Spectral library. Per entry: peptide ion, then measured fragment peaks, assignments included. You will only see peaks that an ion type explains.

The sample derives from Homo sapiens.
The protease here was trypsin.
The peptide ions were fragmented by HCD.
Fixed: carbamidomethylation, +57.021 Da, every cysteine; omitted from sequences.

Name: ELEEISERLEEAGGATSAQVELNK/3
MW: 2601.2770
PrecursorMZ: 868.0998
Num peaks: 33
101.071 372 imm. Q
102.055 643 a1
129.102 836 y1-18
130.086 265 y1-17
147.112 800 y1
159.076 205 internal SA
183.113 210 internal IS-18
186.087 233 internal AGG
201.123 290 internal IS
215.139 999 a2
225.123 310 b2-18
229.118 211 internal VE
241.081 380 internal EE-18
243.133 648 b2
259.092 488 internal EE
261.155 207 y2
299.170 277 internal AQV
354.165 303 b3-18
372.175 525 b3
374.239 247 y3
483.207 243 b4-18
503.282 266 y4
602.349 334 y5
730.407 232 y6
801.439 457 y7
888.476 540 y8
951.474 317 y18^2
968.467 175 b8-18
989.522 455 y9
994.991 261 y19^2
1051.534 203 y20^2
1174.600 299 y12
1245.640 204 y13
ID confidence: 0.99